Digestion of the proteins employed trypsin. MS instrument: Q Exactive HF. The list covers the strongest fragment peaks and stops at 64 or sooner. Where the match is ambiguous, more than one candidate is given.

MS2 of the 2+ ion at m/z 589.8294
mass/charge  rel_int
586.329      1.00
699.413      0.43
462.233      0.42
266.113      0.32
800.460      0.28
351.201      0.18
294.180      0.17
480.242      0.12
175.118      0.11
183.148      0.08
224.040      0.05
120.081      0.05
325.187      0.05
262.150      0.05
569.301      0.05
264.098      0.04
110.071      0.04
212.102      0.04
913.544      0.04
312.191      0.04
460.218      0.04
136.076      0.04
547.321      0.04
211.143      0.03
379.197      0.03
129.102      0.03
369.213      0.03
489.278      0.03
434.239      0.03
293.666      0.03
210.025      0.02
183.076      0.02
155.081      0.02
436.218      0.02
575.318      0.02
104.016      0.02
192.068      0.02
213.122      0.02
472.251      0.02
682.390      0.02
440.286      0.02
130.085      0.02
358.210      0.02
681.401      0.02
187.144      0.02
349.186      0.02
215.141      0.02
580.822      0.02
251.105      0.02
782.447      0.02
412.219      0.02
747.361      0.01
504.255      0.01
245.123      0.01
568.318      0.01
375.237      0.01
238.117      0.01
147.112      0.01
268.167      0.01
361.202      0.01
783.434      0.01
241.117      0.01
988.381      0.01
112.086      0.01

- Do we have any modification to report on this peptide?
  Yes. On the peptide: cyclisation to pyroglutamate on the N-terminus.

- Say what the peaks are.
  112.086: imm(R-NH3)
155.081: internal GP
175.118: y1
183.148: internal PL-CO
211.143: internal PL
212.102: internal PN
238.117: a3
245.123: y2-NH3
262.150: y2
266.113: b3
293.666: y5^2
294.180: internal PLT-H2O
312.191: internal PLT
325.187: internal LPN
351.201: a4
358.210: y3-NH3
369.213: internal GPLT
375.237: y3
379.197: b4
412.219: internal PNLS
462.233: b5-H2O
472.251: y4-NH3
480.242: b5
489.278: y4
568.318: y5-H2O
569.301: y5-NH3
575.318: b6-H2O
580.822: precursor-H2O^2
586.329: y5
681.401: y6-H2O
682.390: y6-NH3
699.413: y6
782.447: y7-H2O
783.434: y7-NH3
800.460: y7
913.544: y8

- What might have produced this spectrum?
  - (pyro)-QGPLTLPNLSR, 99%

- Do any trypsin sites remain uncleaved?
  No site was missed.

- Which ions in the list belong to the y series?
  y1, y2, y3, y4, y5, y6, y7 and y8.

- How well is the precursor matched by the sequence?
  The calculated value is m/z 589.8300, and the resulting error is -1.1 ppm.